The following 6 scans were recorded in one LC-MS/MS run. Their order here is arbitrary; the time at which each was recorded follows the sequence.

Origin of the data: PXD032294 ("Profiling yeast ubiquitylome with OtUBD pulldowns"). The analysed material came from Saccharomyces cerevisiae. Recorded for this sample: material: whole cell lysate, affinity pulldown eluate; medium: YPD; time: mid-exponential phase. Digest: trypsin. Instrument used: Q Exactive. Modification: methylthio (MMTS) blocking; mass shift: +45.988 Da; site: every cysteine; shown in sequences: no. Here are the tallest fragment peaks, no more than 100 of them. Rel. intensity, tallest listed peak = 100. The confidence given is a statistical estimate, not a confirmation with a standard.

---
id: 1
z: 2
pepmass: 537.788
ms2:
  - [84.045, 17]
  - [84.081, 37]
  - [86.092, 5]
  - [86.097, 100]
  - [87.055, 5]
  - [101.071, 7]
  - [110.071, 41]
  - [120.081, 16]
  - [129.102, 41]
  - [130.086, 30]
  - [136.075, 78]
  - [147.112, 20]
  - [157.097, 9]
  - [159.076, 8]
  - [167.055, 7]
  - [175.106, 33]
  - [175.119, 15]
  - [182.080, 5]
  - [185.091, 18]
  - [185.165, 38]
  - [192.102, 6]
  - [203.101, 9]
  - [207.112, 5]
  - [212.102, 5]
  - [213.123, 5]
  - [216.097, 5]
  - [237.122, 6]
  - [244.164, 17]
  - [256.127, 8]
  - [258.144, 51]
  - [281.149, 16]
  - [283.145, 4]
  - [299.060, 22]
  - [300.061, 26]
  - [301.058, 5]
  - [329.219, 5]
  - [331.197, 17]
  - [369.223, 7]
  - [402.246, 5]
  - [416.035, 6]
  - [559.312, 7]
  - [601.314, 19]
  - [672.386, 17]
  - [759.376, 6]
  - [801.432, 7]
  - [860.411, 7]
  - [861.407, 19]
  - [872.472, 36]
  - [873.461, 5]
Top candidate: TTAEIEVSPK (0.99)
Ion assignments: 84.05 = immonium E-H2O, 84.08 = immonium K-NH3, 86.10 = immonium L/I, 129.10 = y1-H2O, 130.09 = y1-NH3, 147.11 = y1, 175.11 = a2, 185.09 = b2-H2O, 203.10 = b2, 244.16 = y2, 256.13 = b3-H2O, 331.20 = y3, 559.31 = y5, 672.39 = y6, 801.43 = y7, 872.47 = y8
tR = 53.0 min

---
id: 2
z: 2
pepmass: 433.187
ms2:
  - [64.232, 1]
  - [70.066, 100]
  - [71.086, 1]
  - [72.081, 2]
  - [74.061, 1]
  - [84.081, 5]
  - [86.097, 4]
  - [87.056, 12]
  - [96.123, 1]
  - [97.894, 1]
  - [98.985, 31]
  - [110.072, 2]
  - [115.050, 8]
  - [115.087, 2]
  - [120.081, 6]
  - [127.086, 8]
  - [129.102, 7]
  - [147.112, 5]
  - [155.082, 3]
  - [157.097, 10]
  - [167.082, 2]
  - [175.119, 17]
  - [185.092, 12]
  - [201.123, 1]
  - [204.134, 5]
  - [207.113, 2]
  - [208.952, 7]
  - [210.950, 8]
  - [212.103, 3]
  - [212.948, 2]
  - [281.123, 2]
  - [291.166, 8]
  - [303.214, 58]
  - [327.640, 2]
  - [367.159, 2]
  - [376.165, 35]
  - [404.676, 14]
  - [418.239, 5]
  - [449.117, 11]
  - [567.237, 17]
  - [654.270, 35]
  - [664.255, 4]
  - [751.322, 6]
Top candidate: GGPSCDKR (0.99)
Ion assignments: 70.07 = immonium P, 84.08 = immonium K-NH3, 87.06 = a2, 115.05 = b2, 127.09 = GP-CO internal, 155.08 = GP internal, 157.10 = PS-CO internal, 167.08 = PS-H2O internal, 175.12 = y1, 185.09 = PS internal, 212.10 = b3, 281.12 = b4-H2O, 303.21 = y2, 327.64 = y5^2, 367.16 = y6-H2O^2, 376.17 = y6^2, 404.68 = y7^2, 418.24 = y3, 449.12 = PSCD internal, 567.24 = y4, 654.27 = y5, 751.32 = y6
tR = 23.1 min

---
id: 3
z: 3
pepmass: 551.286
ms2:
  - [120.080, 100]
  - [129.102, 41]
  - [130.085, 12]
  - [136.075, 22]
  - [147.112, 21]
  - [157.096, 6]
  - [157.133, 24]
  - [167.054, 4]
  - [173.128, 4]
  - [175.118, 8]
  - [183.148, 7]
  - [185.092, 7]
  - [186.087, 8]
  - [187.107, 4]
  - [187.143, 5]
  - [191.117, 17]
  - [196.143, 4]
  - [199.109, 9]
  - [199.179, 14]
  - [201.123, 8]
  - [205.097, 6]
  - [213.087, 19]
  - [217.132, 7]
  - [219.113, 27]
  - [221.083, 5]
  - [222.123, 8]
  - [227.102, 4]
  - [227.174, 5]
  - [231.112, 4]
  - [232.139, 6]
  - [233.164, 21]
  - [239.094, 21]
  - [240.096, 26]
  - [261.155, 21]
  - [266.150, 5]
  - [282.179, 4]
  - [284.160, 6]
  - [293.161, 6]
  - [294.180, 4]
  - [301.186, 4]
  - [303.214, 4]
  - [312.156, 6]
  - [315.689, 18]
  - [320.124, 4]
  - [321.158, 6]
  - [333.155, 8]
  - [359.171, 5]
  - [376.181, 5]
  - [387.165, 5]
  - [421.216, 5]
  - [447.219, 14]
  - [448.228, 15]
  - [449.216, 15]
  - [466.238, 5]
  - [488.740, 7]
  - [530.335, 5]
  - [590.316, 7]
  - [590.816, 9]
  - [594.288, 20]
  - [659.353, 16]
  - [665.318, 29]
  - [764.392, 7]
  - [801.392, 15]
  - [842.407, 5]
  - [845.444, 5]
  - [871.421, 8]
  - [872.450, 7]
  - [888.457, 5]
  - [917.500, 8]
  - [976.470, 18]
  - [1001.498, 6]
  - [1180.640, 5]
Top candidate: QTVHPIPDVAFADGGK (0.99)
Ion assignments: 120.08 = immonium F, 129.10 = y1-H2O, 130.09 = y1-NH3, 147.11 = y1, 173.13 = TV-CO internal, 187.11 = y2-NH3, 191.12 = AF-CO internal, 201.12 = TV internal, 213.09 = b2-NH3, 219.11 = AF internal, 261.16 = y3, 301.19 = a3, 312.16 = b3-NH3, 376.18 = y4, 447.22 = y5, 448.23 = b4-H2O, 449.22 = b4-NH3, 466.24 = b4, 488.74 = y10^2, 594.29 = y6, 659.35 = b6-NH3, 665.32 = y7, 764.39 = y8, 871.42 = b8-NH3, 888.46 = b8, 976.47 = y10
tR = 95.1 min

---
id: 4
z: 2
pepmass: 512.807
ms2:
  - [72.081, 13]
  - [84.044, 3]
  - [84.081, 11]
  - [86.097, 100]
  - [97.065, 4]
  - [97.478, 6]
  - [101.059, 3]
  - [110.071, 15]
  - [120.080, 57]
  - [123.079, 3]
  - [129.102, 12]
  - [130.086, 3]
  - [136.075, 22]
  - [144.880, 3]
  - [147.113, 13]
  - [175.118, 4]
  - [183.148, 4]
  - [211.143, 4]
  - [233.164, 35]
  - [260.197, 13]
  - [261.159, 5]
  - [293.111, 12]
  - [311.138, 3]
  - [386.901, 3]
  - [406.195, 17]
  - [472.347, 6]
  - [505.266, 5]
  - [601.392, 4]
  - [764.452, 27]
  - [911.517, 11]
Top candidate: LFYEIVLK (0.99)
Ion assignments: 72.08 = immonium V, 84.04 = immonium E-H2O, 84.08 = immonium K-NH3, 86.10 = immonium L/I, 120.08 = immonium F, 129.10 = y1-H2O, 130.09 = y1-NH3, 136.08 = immonium Y, 147.11 = y1, 233.16 = a2, 260.20 = y2, 261.16 = b2, 293.11 = YE internal, 311.14 = FY internal, 406.20 = YEI internal, 472.35 = y4, 505.27 = YEIV internal, 601.39 = y5, 764.45 = y6, 911.52 = y7
tR = 132.3 min

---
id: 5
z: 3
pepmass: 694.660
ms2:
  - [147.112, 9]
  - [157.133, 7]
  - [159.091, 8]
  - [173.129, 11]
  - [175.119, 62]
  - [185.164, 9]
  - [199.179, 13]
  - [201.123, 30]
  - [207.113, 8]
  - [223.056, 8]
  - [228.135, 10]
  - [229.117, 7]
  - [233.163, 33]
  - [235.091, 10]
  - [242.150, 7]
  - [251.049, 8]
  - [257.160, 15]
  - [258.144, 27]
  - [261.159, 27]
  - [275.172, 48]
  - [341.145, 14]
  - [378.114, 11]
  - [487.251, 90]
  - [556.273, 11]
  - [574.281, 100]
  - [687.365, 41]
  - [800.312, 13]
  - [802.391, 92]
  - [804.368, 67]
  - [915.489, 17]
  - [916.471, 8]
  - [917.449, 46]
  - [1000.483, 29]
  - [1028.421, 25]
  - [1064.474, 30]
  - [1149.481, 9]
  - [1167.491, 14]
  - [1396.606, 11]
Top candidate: LYGHGFEITCLDISPDQK (0.99)
Ion assignments: 147.11 = y1, 173.13 = IS-CO internal, 201.12 = IS internal, 223.06 = TC-CO internal, 229.12 = LD internal, 251.05 = TC internal, 257.16 = y2-H2O, 258.14 = y2-NH3, 275.17 = y2, 341.15 = PDQ internal, 378.11 = CLD internal, 487.25 = y4, 556.27 = y5-H2O, 574.28 = y5, 687.37 = y6, 802.39 = y7, 804.37 = b7, 917.45 = b8, 1000.48 = b9-H2O, 1064.47 = y9, 1149.48 = b10-H2O, 1167.49 = b10
tR = 147.3 min

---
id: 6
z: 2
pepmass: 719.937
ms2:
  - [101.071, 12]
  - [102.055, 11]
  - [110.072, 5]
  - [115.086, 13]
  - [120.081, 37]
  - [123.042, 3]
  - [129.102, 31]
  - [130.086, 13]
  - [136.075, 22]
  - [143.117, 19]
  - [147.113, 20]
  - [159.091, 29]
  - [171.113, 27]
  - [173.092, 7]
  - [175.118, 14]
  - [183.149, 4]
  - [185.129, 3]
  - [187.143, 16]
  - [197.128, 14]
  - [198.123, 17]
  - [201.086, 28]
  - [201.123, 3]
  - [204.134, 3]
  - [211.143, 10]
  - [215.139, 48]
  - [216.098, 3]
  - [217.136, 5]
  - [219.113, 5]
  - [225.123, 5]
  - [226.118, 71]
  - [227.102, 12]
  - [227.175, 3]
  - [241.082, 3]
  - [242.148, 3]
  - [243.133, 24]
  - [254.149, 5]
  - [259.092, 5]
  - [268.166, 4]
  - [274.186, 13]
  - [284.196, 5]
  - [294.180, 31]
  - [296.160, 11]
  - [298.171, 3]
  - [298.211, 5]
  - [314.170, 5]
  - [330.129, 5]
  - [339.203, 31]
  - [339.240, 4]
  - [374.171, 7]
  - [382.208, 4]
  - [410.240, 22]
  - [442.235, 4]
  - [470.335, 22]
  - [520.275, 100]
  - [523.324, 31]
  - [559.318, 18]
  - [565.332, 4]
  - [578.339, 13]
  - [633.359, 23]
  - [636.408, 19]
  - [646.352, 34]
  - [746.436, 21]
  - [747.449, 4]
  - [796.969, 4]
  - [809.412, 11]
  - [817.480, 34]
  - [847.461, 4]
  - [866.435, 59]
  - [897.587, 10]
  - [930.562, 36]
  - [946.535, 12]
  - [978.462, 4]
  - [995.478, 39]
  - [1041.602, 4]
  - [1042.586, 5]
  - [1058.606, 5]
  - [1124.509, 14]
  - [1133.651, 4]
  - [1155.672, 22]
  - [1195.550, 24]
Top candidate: GLLPQLAIIPEFK (0.99)
Ion assignments: 101.07 = immonium Q, 102.06 = immonium E, 120.08 = immonium F, 129.10 = y1-H2O, 130.09 = y1-NH3, 143.12 = a2, 147.11 = y1, 171.11 = b2, 284.20 = b3, 294.18 = y2, 298.21 = LAI internal, 339.20 = LPQ internal, 374.17 = PEF internal, 410.24 = PQLA internal, 520.28 = y4, 523.32 = PQLAI internal, 578.34 = y10^2, 633.36 = y5, 636.41 = PQLAII internal, 746.44 = y6, 817.48 = y7, 930.56 = y8, 1041.60 = y9-NH3, 1155.67 = y10
tR = 161.2 min